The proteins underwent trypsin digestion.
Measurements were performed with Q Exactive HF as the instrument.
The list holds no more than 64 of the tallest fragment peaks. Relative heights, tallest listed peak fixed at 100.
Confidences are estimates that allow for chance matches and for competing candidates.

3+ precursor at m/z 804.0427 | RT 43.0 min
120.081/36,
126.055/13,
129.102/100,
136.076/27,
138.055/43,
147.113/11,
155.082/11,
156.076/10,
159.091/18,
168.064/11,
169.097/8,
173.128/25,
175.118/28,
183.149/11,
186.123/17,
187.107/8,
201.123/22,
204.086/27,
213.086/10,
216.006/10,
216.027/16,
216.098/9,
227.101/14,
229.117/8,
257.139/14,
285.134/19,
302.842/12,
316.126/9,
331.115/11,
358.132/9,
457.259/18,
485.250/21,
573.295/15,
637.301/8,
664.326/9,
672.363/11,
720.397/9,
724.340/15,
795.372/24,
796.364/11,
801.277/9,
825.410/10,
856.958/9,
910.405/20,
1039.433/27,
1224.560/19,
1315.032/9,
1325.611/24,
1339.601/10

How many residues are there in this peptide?
The peptide has 21 residues.

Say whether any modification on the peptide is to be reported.
Yes - oxidation on M8.

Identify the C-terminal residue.
Residue: arginine (R).

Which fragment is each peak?
120.081 -> imm. F; 175.118 -> y1; 136.076 -> imm. Y; 1039.433 -> y9; 173.128 -> a2; 795.372 -> y7; 1325.611 -> y12; 201.123 -> b2; 485.250 -> b4; 910.405 -> y8; 1224.560 -> y11; 724.340 -> y6; 316.126 -> internal SNN; 637.301 -> y5

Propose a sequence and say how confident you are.
SLFHPENM[Oxidation]ITGKEDASNNYAR [very high]

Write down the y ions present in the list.
y1, y5, y6, y7, y8, y9, y11 and y12.

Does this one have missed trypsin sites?
1, namely after K12.